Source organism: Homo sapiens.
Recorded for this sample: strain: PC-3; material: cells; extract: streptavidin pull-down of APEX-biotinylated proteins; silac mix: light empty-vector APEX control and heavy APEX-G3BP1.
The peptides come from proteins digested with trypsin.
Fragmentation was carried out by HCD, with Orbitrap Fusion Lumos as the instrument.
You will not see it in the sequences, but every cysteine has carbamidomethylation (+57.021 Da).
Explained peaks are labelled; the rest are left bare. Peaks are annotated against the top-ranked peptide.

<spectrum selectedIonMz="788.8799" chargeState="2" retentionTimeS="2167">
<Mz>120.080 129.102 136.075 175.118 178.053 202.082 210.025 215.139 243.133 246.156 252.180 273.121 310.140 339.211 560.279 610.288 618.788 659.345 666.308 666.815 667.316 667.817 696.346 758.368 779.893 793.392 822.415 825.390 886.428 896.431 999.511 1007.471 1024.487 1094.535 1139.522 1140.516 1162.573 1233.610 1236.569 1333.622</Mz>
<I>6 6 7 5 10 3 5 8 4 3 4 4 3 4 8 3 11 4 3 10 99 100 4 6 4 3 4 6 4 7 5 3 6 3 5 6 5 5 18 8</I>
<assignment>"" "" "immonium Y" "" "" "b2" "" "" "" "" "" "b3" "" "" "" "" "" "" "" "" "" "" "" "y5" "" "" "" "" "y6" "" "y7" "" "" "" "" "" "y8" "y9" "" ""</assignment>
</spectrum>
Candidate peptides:
1) SNAAAYLQHLCYR[Label:13C(6)15N(4)] (0.90)
Modified residues: a heavy SILAC label on R13
Formula: C62[13C]6H103N17[15N]4O20S
Calculated mass: 1575.7492 Da
Backbone bonds with an ion: 7 of 12
From protein: Catenin delta-1 (CTNND1, O60716)
Protein positions: 384-396
Species: Homo sapiens
Observed mass: 1575.745 Da
Order not fixed by the main ion series: S1-N2, H9-R13